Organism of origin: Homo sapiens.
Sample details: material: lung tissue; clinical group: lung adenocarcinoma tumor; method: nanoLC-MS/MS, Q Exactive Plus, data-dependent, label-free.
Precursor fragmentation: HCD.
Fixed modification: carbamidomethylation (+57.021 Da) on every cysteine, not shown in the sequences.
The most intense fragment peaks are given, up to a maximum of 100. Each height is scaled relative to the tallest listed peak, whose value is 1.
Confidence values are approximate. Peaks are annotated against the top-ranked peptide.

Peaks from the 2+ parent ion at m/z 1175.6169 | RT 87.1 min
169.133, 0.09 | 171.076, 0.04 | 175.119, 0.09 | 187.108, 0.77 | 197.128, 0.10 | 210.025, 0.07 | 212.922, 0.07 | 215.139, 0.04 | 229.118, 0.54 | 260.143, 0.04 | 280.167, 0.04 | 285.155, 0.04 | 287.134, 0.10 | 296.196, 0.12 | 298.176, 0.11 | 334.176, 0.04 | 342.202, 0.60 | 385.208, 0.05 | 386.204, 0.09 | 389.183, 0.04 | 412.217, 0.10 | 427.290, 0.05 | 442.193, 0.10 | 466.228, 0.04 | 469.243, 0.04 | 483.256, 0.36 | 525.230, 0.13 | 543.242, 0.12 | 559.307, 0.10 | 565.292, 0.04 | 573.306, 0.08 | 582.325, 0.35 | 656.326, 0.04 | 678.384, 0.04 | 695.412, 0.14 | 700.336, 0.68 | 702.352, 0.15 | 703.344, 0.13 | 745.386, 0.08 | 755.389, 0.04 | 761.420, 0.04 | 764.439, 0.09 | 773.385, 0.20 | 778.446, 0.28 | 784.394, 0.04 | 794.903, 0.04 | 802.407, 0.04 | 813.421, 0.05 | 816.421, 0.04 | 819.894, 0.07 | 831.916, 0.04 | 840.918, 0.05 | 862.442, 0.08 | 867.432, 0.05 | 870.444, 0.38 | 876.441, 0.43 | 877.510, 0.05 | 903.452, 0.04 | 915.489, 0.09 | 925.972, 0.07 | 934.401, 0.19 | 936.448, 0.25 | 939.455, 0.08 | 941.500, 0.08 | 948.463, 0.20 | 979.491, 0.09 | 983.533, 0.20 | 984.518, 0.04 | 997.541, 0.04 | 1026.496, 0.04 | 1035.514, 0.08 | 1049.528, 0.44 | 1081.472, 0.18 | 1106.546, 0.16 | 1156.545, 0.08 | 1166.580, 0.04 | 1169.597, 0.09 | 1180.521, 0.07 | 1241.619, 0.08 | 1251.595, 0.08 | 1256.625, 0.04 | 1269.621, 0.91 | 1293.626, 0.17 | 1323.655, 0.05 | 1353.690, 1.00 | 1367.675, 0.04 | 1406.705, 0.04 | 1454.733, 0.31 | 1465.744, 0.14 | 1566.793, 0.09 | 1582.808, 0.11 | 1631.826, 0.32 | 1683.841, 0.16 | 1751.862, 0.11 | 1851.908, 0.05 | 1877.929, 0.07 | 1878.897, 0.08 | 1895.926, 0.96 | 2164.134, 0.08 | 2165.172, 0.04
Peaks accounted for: 175.119 y1; 229.118 b2; 287.134 y2-NH3; 342.202 b3; 442.193 PDTQ internal; 543.242 PDTQT internal; 700.336 y6; 813.421 y7; 870.444 y8; 939.455 y17-H2O²⁺; 948.463 y17²⁺; 983.533 y9; 1169.597 y10; 1256.625 y11; 1353.690 y12; 1367.675 b12; 1454.733 y13; 1582.808 y14; 1683.841 y15; 1877.929 y17-H2O; 1878.897 y17-NH3; 1895.926 y17
ID: VELLPDTQTPSWLGLPNNAER
Assignment confidence: highly likely, 90%
Also possible: -
Modifications: none; Molecular formula: C104H164N28O34; Calculated mass: 2349.1965 Da; Mass error: +9.7 ppm; Bonds covered: 14 of 20; Taxon: Homo sapiens; Measured neutral mass: 2349.219 Da